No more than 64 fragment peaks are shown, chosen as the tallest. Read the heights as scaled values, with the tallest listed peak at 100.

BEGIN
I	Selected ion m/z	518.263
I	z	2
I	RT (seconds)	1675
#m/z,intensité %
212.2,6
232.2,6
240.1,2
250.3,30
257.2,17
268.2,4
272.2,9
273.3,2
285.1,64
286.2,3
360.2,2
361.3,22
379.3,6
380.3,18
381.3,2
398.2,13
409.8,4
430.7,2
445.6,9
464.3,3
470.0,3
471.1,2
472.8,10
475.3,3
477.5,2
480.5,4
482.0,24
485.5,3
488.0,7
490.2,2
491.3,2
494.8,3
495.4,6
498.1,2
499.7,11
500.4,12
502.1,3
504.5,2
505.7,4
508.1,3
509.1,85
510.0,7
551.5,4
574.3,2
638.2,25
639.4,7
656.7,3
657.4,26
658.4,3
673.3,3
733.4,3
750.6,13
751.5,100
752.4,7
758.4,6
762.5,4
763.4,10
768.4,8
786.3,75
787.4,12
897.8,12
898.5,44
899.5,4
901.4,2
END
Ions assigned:
mz,ion
232.2,y2-H2O
250.3,y2
257.2,a2
285.1,b2
361.3,y3-H2O
379.3,y3
380.3,b3-H2O
381.3,b3-H2O isotope
398.2,b3
509.1,parent-H2O++
638.2,y6
657.4,b6
658.4,b6 isotope
733.4,y7-H2O
751.5,y7
752.4,y7 isotope
758.4,a7
768.4,b7-H2O
786.3,b7
787.4,b7 isotope
898.5,y8
899.5,y8 isotope
Candidate: HFISGDEPK[Label:13C(6)] (99%)
Explained intensity: 72% | From protein: 2',3'-cyclic-nucleotide 3'-phosphodiesterase (Cnp, P16330) | Species: Mus musculus

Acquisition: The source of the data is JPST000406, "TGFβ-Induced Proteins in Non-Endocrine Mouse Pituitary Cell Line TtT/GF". Sample source (organism): Mus musculus. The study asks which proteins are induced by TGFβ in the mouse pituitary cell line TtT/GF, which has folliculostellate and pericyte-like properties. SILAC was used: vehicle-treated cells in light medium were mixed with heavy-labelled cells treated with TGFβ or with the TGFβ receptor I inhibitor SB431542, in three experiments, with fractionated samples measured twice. Conditions of this sample: strain: TtT/GF; material: cultured cells; silac mix: vehicle (light) and SB431542 TGFβ receptor I inhibitor (heavy); fraction: fraction 6. Proteolytic enzyme: trypsin. The mass spectrometer was LTQ Orbitrap. Fragment m/z values are accurate only to about 0.5.